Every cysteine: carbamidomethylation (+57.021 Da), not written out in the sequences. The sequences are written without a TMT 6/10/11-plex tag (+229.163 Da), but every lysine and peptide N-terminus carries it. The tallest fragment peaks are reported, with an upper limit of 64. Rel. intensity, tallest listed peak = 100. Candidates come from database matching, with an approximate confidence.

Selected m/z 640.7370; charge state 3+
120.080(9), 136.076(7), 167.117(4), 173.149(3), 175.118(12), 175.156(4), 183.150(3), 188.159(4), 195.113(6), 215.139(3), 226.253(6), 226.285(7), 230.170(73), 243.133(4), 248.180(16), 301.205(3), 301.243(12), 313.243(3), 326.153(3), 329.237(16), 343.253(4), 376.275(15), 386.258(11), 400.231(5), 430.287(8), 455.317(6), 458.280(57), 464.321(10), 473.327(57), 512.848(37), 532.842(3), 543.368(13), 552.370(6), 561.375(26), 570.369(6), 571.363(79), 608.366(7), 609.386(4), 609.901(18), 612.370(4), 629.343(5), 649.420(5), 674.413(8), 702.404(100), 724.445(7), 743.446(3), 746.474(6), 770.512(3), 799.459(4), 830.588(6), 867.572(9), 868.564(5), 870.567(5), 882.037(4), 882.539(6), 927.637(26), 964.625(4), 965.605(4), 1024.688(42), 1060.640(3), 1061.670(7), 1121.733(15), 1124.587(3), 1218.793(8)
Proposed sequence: VEIMPPPPKPK
Estimated confidence: secure
Modified residues: only the fixed ones
Chemical formula: C82[13C]12H157N16[15N]3O20S
Theoretical neutral mass: 1919.1887 Da
Matched intensity: 79%
Cleavages seen: 10 of 10
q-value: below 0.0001
Residues whose order the peaks leave open: none
Fragment ions:
120.080(9) [?], 136.076(7) [?], 167.117(4) [int. PP-CO], 173.149(3) [?], 175.118(12) [?], 175.156(4) [?], 183.150(3) [?], 188.159(4) [?], 195.113(6) [int. PP], 215.139(3) [int. EI-CO], 226.253(6) [?], 226.285(7) [?], 230.170(73) [intact tag], 243.133(4) [int. EI], 248.180(16) [?], 301.205(3) [?], 301.243(12) [a(1)+], 313.243(3) [?], 326.153(3) [int. MPP], 329.237(16) [b(1)+], 343.253(4) [?], 376.275(15) [y(1)+], 386.258(11) [?], 400.231(5) [?], 430.287(8) [a(2)+], 455.317(6) [y(2)-H2O+], 458.280(57) [b(2)+], 464.321(10) [y(4)++], 473.327(57) [y(2)+], 512.848(37) [y(5)++], 532.842(3) [?], 543.368(13) [a(3)+], 552.370(6) [int. PPK], 561.375(26) [y(6)++], 570.369(6) [?], 571.363(79) [b(3)+], 608.366(7) [?], 609.386(4) [?], 609.901(18) [y(7)++], 612.370(4) [?], 629.343(5) [?], 649.420(5) [int. PPPK], 674.413(8) [a(4)+], 702.404(100) [b(4)+], 724.445(7) [b(9)++], 743.446(3) [?], 746.474(6) [int. PPPPK], 770.512(3) [?], 799.459(4) [b(5)+], 830.588(6) [y(3)+], 867.572(9) [?], 868.564(5) [?], 870.567(5) [?], 882.037(4) [?], 882.539(6) [?], 927.637(26) [y(4)+], 964.625(4) [?], 965.605(4) [?], 1024.688(42) [y(5)+], 1060.640(3) [?], 1061.670(7) [?], 1121.733(15) [y(6)+], 1124.587(3) [?], 1218.793(8) [y(7)+]

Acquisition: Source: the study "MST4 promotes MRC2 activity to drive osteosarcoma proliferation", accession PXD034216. Sample species: Homo sapiens. Sample conditions: strain: SaOS-2; material: osteosarcoma cells; tmt mix: MST4 overexpression and empty vector control, three replicates each. The sample was digested using trypsin. Instrument used: Orbitrap Fusion. Fragmentation used: HCD.